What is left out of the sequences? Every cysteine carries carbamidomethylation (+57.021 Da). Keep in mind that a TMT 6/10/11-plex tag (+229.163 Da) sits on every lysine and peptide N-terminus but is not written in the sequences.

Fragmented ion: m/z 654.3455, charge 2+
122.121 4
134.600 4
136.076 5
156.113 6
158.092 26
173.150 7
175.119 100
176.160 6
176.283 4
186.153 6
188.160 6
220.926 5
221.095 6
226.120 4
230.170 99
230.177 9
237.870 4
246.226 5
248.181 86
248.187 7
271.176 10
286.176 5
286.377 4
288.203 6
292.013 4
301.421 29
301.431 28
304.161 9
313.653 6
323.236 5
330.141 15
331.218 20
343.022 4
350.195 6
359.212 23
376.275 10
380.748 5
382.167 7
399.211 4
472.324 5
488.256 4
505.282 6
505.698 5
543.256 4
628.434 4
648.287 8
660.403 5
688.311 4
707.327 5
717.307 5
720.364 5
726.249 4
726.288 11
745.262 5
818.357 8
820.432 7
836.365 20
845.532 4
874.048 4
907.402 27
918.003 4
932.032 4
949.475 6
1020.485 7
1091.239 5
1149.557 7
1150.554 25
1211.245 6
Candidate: EECSTALLR - 99%
PTMs: only the fixed ones
Formula: C51[13C]4H95N14[15N]O19S
Theoretical neutral mass: 1306.6754 Da
Bonds covered: 7 of 8
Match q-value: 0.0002
Source protein: Trafficking protein particle complex subunit 10 (Trappc10, Q3TLI0)
Protein positions: 846-854
Marked peaks: 158.092 is y1-NH3; 175.119 is y1; 230.170 is cleaved tag; 271.176 is y2-NH3; 286.176 is internal-TAL; 288.203 is y2; 331.218 is a1; 359.212 is b1; 472.324 is y4; 488.256 is b2; 648.287 is b3; 660.403 is y6; 717.307 is b4-H2O; 818.357 is b5-H2O; 820.432 is y7; 836.365 is b5; 907.402 is b6; 949.475 is y8; 1020.485 is b7

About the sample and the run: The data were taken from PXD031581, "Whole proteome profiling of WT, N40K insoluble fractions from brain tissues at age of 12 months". Taxonomy: Mus musculus. The sample: run type: fraction series; material: hippocampus; time: 12 months of age; extract: RIPA-insoluble fraction (8 M urea, 2% SDS); tmt mix: wild type and N40K transgenic; fraction: 25. Digestion of the proteins employed trypsin. Acquisition: HCD on Q Exactive HF.